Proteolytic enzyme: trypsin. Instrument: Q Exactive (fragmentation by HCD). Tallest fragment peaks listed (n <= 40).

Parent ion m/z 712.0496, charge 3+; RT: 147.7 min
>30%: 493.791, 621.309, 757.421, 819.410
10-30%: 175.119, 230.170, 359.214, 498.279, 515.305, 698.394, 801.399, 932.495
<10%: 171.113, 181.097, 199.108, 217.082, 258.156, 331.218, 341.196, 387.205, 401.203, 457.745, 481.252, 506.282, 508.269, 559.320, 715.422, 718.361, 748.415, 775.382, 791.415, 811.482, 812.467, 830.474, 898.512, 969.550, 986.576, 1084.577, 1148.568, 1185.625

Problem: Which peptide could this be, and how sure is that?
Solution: [+229.1629]-EFDPTITDASLSLPSRR [99%]

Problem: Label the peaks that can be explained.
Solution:
  175.119 y1
  331.218 y2
  515.305 y4
  258.156 y4++
  715.422 y6
  986.576 y9
  493.791 y9++
  757.421 y14++
  359.214 b1
  506.282 b2
  621.309 b3
  718.361 b4
  819.410 b5
  932.495 b6
  1148.568 b8
  498.279 y4-NH3
  698.394 y6-NH3
  811.482 y7-NH3
  898.512 y8-NH3
  969.550 y9-NH3
  1084.577 y10-NH3
  1185.625 y11-NH3
  748.415 y14-H2O++
  801.399 b5-H2O
  791.415 a5
  171.113 int. PT-CO
  181.097 int. PT-H2O
  199.108 int. PT
  217.082 int. TD
  341.196 int. PSR
  401.203 int. ITDA
  230.170 cleaved tag

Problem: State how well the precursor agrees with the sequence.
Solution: Calculated m/z 712.0496 implies an error of 0.0 ppm.